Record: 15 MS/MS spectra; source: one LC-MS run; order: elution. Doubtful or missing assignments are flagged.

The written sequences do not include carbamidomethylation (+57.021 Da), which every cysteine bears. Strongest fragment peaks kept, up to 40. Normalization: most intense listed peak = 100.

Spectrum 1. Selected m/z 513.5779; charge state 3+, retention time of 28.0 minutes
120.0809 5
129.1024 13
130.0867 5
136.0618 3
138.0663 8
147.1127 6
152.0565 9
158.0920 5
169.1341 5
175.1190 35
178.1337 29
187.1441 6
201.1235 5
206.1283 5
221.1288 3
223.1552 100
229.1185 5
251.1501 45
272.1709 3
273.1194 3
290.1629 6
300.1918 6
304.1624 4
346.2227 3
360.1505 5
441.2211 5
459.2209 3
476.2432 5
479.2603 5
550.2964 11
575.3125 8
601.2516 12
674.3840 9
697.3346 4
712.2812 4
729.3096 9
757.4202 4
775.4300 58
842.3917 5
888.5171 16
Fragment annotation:
y1 +R 175.1190
y2 +E 304.1624
y3 +H 441.2211
y4 +C 601.2516
y5 +Q 729.3096
y6 +L 842.3917
b2 +HI 251.1501
b4 +ID 479.2603
b5 +A 550.2964
b6 +M(ox) 697.3346
y1-17 158.0920
y5-17 712.2812
b3-18 346.2227
a2 223.1552
internal ID-28 201.1235
internal ID 229.1185
Assignment: HIIDAM(ox)LQCHER
Chance of being right: 0.99

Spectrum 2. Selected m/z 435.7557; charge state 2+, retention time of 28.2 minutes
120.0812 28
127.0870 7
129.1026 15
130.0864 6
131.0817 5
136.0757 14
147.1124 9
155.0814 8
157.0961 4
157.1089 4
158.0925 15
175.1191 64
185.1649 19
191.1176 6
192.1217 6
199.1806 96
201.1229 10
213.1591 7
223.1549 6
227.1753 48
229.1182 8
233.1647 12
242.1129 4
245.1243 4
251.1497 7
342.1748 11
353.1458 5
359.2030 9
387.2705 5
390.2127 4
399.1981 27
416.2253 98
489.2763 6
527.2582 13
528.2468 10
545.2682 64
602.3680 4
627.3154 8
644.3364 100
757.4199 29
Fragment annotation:
y1 +R 175.1191
y3 +PS 359.2030
y4 +G 416.2253
y5 +E 545.2682
y6 +V 644.3364
y7 +L 757.4199
b2 +IL 227.1753
y1-18 157.1089
y1-17 158.0925
y2-17 245.1243
y3-17 342.1748
y4-17 399.1981
y5-18 527.2582
y5-17 528.2468
y6-17 627.3154
a2 199.1806
internal GP-28 127.0870
internal GP 155.0814
internal LV-28 185.1649
internal VE-28 201.1229
internal LV 213.1591
internal VE 229.1182
internal GPS 242.1129
Assignment: ILVEGPSR
Chance of being right: 0.99

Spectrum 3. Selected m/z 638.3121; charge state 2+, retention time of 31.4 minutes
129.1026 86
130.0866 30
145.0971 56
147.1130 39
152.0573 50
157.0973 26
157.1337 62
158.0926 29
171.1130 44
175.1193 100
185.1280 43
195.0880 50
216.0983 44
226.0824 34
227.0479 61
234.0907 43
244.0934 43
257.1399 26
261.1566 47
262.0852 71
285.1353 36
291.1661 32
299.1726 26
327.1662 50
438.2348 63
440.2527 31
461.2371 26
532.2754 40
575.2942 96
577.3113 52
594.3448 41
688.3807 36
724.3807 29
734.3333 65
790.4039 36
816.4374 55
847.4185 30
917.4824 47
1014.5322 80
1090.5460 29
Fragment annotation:
y1 +K 147.1130
y3 +GS 291.1661
y4 +F 438.2348
y5 +H 575.2942
y6 +I 688.3807
y8 +GA 816.4374
y9 +T 917.4824
y10 +P 1014.5322
b2 +TC 262.0852
y1-18 129.1026
y1-17 130.0866
a2 234.0907
internal PTGA 327.1662
internal PTGAI 440.2527
internal PTGAIH 577.3113
Assignment: TCPTGAIHFGSK
Chance of being right: 0.99

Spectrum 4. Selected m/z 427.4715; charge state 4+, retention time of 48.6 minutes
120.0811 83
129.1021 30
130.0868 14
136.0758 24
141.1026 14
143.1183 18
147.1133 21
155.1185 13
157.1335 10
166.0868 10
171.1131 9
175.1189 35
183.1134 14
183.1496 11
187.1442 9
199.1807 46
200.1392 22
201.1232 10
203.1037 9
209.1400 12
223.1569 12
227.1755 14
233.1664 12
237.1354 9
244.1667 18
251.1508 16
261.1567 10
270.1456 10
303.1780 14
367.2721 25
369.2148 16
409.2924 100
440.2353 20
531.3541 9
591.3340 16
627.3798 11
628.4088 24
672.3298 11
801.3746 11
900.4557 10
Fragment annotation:
y1 +R 175.1189
y2 +Q 303.1780
y3 +H 440.2353
y5 +TM 672.3298
y6 +E 801.3746
a2 200.1392
Assignment: NLTELHVVETMHQR
Chance of being right: 0.90

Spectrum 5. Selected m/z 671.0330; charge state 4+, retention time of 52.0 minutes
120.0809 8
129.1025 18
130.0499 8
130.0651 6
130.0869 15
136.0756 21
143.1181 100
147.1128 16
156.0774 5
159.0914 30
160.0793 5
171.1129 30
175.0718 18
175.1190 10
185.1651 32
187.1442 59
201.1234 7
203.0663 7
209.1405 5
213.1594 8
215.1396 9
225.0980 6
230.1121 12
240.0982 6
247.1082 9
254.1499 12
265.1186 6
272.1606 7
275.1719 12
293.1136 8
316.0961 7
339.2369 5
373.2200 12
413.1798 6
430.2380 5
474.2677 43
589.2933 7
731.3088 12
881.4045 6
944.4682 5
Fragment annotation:
y1 +K 147.1128
y6 731.3088
b2 +DS 203.0663
y1-18 129.1025
y1-17 130.0869
b3-18 316.0961
a2 175.0718
imm. F 120.0809
imm. Y 136.0756
Assignment: DSMTQYEVNGHFEQFHGECTHK
Chance of being right: 0.60

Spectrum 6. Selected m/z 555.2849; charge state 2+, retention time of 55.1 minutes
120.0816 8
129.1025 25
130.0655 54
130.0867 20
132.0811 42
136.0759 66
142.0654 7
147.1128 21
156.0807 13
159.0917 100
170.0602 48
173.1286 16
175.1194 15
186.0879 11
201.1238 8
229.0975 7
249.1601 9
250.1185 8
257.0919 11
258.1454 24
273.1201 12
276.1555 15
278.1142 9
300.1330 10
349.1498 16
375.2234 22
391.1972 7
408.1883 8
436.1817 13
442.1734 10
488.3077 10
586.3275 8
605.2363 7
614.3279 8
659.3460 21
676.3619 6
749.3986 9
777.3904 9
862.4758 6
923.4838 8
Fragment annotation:
y1 +K 147.1128
y2 +E 276.1555
y3 +V 375.2234
y4 +I 488.3077
y8 923.4838
y1-18 129.1025
y1-17 130.0867
y2-18 258.1454
b4-17 442.1734
b5-17 605.2363
internal AN 186.0879
internal NY-28 250.1185
internal SAN 273.1201
internal NY 278.1142
internal ANY 349.1498
internal NYI 391.1972
internal SANY 436.1817
imm. Y 136.0759
imm. W 159.0917
Assignment: WSANYIVEK
Chance of being right: 0.99

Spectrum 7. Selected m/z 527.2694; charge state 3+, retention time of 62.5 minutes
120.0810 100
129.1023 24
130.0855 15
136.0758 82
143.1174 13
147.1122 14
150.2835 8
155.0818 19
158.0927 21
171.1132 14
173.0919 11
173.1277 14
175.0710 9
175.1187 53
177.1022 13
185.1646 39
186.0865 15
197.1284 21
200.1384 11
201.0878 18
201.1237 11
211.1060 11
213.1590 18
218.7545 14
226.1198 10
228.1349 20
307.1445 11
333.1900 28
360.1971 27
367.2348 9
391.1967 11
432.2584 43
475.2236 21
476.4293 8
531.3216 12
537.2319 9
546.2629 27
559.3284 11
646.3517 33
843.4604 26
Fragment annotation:
y1 +R 175.1187
y3 +GT 333.1900
y4 +V 432.2584
y5 +V 531.3216
y6 +D 646.3517
b2 +LV 213.1590
y1-17 158.0927
b4-18 367.2348
a2 185.1646
imm. Y 136.0758
Assignment: LVATAEEGYDVVGTR
Chance of being right: 0.90

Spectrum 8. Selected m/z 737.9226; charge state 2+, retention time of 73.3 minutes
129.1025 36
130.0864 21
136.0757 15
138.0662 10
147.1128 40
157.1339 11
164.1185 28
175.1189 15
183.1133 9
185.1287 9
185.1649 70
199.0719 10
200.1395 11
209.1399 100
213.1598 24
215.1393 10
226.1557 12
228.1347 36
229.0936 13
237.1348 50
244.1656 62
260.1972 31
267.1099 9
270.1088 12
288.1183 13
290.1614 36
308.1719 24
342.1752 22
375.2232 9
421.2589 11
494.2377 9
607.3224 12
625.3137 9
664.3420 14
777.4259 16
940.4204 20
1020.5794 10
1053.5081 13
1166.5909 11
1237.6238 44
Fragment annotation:
y1 +K 147.1128
y2 +P 244.1656
y9 1020.5794
b2 +LN 228.1347
b3 +N 342.1752
y1-18 129.1025
y1-17 130.0864
y2-18 226.1557
a2 200.1395
internal GLH 308.1719
internal LGLH 421.2589
internal HELN 494.2377
Assignment: LNNLGLHELNLPK
Chance of being right: 0.90

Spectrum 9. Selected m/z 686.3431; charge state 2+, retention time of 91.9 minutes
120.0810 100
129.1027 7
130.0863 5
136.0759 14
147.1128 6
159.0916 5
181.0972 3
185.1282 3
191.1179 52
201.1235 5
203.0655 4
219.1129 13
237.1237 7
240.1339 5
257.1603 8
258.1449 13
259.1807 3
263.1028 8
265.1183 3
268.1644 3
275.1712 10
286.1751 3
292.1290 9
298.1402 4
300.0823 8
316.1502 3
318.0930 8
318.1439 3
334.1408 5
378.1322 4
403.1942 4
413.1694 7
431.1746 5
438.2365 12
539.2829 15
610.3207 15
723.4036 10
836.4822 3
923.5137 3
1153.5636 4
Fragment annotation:
y1 +K 147.1128
y2 +Q 275.1712
y3 +Y 438.2365
y4 +T 539.2829
y5 +A 610.3207
y6 +L 723.4036
y7 +L 836.4822
y8 +S 923.5137
y10 +DD 1153.5636
b2 +AF 219.1129
b3 +D 334.1408
y1-18 129.1027
y1-17 130.0863
y2-18 257.1603
y2-17 258.1449
a2 191.1179
internal LA 185.1282
internal SL 201.1235
internal DS 203.0655
internal TY-28 237.1237
internal FD 263.1028
internal TY 265.1183
internal LAT-18 268.1644
internal LAT 286.1751
internal YQ 292.1290
internal DSL-18 298.1402
internal DDS-18 300.0823
internal DSL 316.1502
internal DDS 318.0930
internal FDD 378.1322
internal DDSL 431.1746
imm. F 120.0810
imm. Y 136.0759
Assignment: AFDDSLLATYQK
Chance of being right: 0.99

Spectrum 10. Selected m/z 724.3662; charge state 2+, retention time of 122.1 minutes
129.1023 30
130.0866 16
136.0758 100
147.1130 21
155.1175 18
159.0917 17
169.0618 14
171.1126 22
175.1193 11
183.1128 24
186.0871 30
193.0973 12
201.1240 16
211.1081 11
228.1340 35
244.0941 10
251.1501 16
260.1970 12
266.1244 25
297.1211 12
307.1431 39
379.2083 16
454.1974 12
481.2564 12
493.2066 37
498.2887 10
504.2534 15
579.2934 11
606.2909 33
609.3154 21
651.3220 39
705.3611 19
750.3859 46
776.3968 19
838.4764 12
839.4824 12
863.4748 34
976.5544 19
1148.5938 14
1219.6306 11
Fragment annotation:
y1 +K 147.1130
y2 +C 307.1431
y4 +GE 493.2066
y5 +L 606.2909
y6 +V 705.3611
y7 +A 776.3968
b2 +IG 171.1126
y1-18 129.1023
y1-17 130.0866
imm. W 159.0917
Assignment: IGVTDWAVLGECK
Chance of being right: 0.99

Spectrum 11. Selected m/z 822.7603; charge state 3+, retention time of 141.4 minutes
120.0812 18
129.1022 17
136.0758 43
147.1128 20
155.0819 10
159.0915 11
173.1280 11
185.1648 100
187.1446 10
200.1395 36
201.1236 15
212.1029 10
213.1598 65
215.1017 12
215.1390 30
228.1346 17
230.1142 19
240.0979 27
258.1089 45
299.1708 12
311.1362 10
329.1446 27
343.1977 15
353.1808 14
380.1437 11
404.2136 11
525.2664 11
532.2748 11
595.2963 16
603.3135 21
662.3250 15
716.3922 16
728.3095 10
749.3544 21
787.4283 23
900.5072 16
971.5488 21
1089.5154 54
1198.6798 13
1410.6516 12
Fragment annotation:
y1 +K 147.1128
y5 525.2664
y6 +H 662.3250
y7 +S 749.3544
y10 +PGW 1089.5154
y13 +TGY 1410.6516
b2 +VI 213.1598
y1-18 129.1022
a2 185.1648
internal PG 155.0819
internal SI-28 173.1280
internal IT-28 187.1446
internal SI 201.1236
internal TGA-18 212.1029
internal IT 215.1390
internal TGA 230.1142
internal ITGA 343.1977
imm. Y 136.0758
imm. W 159.0915
Assignment: VIITSSITGAITGYPGWSHYGASK
Chance of being right: 0.90

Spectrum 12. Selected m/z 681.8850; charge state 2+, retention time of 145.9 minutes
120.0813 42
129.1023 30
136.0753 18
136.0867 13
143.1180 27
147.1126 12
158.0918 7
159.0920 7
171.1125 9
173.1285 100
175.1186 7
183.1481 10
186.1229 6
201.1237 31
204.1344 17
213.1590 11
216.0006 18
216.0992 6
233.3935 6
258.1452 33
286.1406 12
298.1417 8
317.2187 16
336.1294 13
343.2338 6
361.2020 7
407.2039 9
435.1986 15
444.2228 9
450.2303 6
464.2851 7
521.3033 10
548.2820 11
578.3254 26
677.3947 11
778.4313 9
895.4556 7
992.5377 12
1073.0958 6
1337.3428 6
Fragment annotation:
y1 +K 147.1126
y2 +G 204.1344
y3 +L 317.2187
y4 +F 464.2851
y5 +G 521.3033
y6 +G 578.3254
y7 +V 677.3947
y8 +T 778.4313
y10 +DV 992.5377
b2 +SL 201.1237
b3 +G 258.1452
y1-18 129.1023
y2-18 186.1229
a2 173.1285
internal LG-28 143.1180
internal LG 171.1125
internal GID 286.1406
imm. F 120.0813
Assignment: SLGIDVTVGGFLGK
Chance of being right: 0.99

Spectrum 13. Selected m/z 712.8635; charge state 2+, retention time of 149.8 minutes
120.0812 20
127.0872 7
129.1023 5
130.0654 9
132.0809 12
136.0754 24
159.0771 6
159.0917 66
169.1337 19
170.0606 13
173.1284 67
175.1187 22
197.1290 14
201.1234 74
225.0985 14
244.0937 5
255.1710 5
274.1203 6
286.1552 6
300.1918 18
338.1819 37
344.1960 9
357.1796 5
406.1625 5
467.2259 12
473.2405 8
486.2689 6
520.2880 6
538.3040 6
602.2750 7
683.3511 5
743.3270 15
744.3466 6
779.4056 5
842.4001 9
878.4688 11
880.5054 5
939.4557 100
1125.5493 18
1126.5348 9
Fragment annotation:
y1 +R 175.1187
y2 +Y 338.1819
y3 +E 467.2259
y5 +FE 743.3270
y6 +V 842.4001
y7 +P 939.4557
y8 +W 1125.5493
b2 +SL 201.1234
b3 +V 300.1918
b4 +W 486.2689
a2 173.1284
internal PV-28 169.1337
internal PV 197.1290
internal VW 286.1552
internal PVF 344.1960
internal FEE 406.1625
internal PVFE 473.2405
imm. F 120.0812
imm. Y 136.0754
imm. W 159.0917
Assignment: SLVWPVFEEYR
Chance of being right: 0.99

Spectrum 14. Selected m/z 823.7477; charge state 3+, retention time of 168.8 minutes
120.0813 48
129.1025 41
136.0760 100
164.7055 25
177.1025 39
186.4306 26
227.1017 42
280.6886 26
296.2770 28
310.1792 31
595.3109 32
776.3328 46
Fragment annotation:
y2 +YK 310.1792
y5 +GVE 595.3109
b7 776.3328
y1-18 129.1025
internal PE 227.1017
imm. F 120.0813
imm. Y 136.0760
Assignment: (pyro)-QPGFPEHILPEYLEQLGVEYK
Chance of being right: 0.60

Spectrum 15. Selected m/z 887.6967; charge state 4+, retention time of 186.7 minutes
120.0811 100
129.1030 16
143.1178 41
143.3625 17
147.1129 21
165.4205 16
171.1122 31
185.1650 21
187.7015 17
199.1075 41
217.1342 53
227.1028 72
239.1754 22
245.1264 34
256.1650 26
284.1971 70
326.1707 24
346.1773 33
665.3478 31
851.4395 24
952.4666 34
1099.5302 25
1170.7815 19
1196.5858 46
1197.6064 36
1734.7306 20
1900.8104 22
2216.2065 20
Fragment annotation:
y1 +K 147.1129
y5 665.3478
y6 +W 851.4395
y7 +T 952.4666
y8 +F 1099.5302
y9 +P 1196.5858
b2 +GI 171.1122
b3 +L 284.1971
y1-18 129.1030
a2 143.1178
internal PE-28 199.1075
internal FP-28 217.1342
internal PE 227.1028
internal FP 245.1264
internal PEV 326.1707
internal PFT 346.1773
imm. F 120.0811
Assignment: GILVCEVGNSMVHLIEQFPEVPFTWLEFEK
Chance of being right: 0.90

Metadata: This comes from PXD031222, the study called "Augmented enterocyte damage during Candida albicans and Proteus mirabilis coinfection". The study covers Candida albicans and Proteus mirabilis HI4320. Conditions of this sample: strain: HI4320; medium: KBM cell culture medium; treatment: none (unconditioned medium); time: 5 h. The proteins were cleaved with trypsin. The measurements were made on Q Exactive HF.